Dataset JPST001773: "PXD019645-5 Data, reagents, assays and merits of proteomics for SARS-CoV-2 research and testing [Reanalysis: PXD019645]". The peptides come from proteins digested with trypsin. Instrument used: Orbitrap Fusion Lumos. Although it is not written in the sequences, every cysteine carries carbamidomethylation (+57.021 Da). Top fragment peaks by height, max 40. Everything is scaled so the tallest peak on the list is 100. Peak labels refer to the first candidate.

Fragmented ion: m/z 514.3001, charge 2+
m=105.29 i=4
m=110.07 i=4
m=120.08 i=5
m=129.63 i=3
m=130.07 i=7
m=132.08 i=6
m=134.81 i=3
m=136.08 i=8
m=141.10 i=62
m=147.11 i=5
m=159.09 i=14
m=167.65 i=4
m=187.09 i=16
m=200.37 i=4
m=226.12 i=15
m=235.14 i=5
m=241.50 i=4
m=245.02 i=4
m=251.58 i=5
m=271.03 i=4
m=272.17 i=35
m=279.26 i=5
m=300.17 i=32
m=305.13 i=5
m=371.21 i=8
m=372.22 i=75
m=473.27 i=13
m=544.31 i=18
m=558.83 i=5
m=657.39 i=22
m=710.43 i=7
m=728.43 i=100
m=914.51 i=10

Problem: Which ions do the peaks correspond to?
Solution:
* 147.11 = y(1)
* 159.09 = imm. W
* 226.12 = int PQ
* 272.17 = a(2)
* 300.17 = b(2)
* 371.21 = b(3)
* 372.22 = y(3)
* 473.27 = y(4)
* 544.31 = y(5)
* 657.39 = y(6)
* 728.43 = y(7)
* 914.51 = y(8)

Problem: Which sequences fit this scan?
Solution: LWALATPQK (prob. 0.99)

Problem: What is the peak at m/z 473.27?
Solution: m/z 473.27 represents y(4), namely the last 4 residues (TPQK), charge 1+.